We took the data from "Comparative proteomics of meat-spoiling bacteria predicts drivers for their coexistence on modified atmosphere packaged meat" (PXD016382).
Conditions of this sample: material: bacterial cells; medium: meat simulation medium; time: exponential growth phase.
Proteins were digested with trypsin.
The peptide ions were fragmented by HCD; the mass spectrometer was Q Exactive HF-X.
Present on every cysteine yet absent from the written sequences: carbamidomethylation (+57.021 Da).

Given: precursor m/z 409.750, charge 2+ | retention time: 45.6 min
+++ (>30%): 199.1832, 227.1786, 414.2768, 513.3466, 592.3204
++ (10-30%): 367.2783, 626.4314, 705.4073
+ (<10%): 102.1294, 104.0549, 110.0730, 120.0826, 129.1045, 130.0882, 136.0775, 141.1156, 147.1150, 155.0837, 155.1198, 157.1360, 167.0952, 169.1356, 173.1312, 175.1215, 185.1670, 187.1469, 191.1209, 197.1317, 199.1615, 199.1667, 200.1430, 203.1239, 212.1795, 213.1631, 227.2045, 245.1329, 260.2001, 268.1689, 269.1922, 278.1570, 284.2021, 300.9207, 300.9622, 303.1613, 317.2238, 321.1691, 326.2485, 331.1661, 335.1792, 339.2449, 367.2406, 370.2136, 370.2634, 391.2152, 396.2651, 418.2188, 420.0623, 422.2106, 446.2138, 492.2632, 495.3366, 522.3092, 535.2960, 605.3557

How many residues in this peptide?
Residue count: 8.

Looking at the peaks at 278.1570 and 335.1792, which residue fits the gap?
A difference of 57.0222 is observed; it matches glycine (G), residue mass 57.0215.

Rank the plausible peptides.
#1 LLGLSGMK (99%)

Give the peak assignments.
y1 147.1150
y2 278.1570
y3 335.1792
y4 422.2106
y5 535.2960
y6 592.3204
y7 705.4073
b2 227.1786
b3 284.2021
y1-H2O 129.1045
y1-NH3 130.0882
a2 199.1832
M immonium 104.0549